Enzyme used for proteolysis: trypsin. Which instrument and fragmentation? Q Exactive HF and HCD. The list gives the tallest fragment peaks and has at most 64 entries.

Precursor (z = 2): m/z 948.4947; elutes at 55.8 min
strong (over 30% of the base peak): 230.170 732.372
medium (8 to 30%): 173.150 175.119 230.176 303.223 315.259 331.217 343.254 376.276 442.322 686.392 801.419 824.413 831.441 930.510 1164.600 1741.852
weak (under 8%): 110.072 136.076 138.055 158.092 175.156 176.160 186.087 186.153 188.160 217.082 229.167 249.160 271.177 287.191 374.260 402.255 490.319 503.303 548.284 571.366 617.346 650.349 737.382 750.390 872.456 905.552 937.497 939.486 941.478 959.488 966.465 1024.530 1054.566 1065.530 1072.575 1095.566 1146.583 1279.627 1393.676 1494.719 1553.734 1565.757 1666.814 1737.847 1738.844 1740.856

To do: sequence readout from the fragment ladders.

In neutral form, the 2+ precursor at m/z 948.4947 has a mass of 1894.975 Da.

The y ions, taken from the C-terminus, build up from water plus a proton (19.018):
y1 376.276: +357.258 = K(+229.16)
y2 490.319: +114.043 = N
y3 650.349: +160.030 = C(+57.02)
y4 737.382: +87.033 = S
y5 824.413: +87.031 = S
y6 937.497: +113.084 = L/I
y7 1024.530: +87.033 = S
y8 1095.566: +71.036 = A
y(n) 1553.734: +458.168 = a stretch that the mass alone does not identify
Between the last y ion and the whole peptide (MH+): 342.25 = L/I with the terminal +229.16

b ions read from the N-terminal end; the starting point is a proton (1.007):
b1 343.254: +342.247 = L/I with the terminal +229.16
b2 442.322: +99.068 = V
b3 571.366: +129.044 = E
b4 686.392: +115.026 = D
b5 801.419: +115.027 = D
b6 872.456: +71.037 = A
b7 959.488: +87.032 = S
b8 1072.575: +113.087 = L/I

(+229.16)-IVEDDASISSC(+57.02)NK(+229.16) matches; calculated mass 1894.971 Da. The masses do not tell L from I, so that choice is not read from the ladders.

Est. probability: 0.99
Peak labels:
m/z 376.276: y1+
m/z 490.319: y2+
m/z 650.349: y3+
m/z 737.382: y4+
m/z 824.413: y5+
m/z 937.497: y6+
m/z 1024.530: y7+
m/z 1095.566: y8+
m/z 548.284: y8++
m/z 1553.734: y12+
m/z 343.254: b1+
m/z 442.322: b2+
m/z 571.366: b3+
m/z 686.392: b4+
m/z 801.419: b5+
m/z 872.456: b6+
m/z 959.488: b7+
m/z 1072.575: b8+
m/z 941.478: b7-H2O+
m/z 1054.566: b8-H2O+
m/z 315.259: a1+
m/z 939.486: precursor-H2O++
m/z 230.170: whole tag